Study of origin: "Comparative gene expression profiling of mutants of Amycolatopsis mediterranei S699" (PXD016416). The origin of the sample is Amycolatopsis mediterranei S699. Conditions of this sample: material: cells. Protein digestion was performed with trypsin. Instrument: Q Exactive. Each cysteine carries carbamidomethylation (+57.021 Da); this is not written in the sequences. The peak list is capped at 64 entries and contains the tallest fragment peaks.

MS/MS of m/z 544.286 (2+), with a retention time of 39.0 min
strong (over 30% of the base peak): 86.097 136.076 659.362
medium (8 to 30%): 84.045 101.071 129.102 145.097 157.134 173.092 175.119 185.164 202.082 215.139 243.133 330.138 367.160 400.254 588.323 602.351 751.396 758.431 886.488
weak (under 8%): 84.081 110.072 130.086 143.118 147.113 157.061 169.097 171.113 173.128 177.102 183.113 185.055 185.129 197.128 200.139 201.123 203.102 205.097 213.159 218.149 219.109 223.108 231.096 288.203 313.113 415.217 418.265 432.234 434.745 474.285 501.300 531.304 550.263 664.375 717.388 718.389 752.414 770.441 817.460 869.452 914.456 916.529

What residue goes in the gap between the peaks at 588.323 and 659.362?
Here the gap is 71.039, a match for alanine (A) with its residue mass of 71.037.

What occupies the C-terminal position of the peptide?
Arginine, i.e. R.

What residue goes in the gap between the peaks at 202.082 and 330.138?
With a residue mass of 128.059, glutamine (Q) matches the gap of 128.056.

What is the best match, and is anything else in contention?
SNQVANWLR
Certainty: 0.99

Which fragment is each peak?
86.097	immonium L/I
659.362	y_5+
758.431	y_6+
101.071	immonium Q
175.119	y_1+
886.488	y_7+
202.082	b_2+
84.045	immonium Q-NH3
588.323	y_4+
330.138	b_3+
171.113	VA internal
185.055	b_2-NH3+
143.118	VA-CO internal
474.285	y_3+
313.113	b_3-NH3+
288.203	y_2+
869.452	y_7-NH3+

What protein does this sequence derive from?
Acetyl-CoA synthetase (RAM_25435, A0A9R0NZN5), residues 82 to 90.

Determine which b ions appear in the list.
b2 and b3.

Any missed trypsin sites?
The peptide contains none.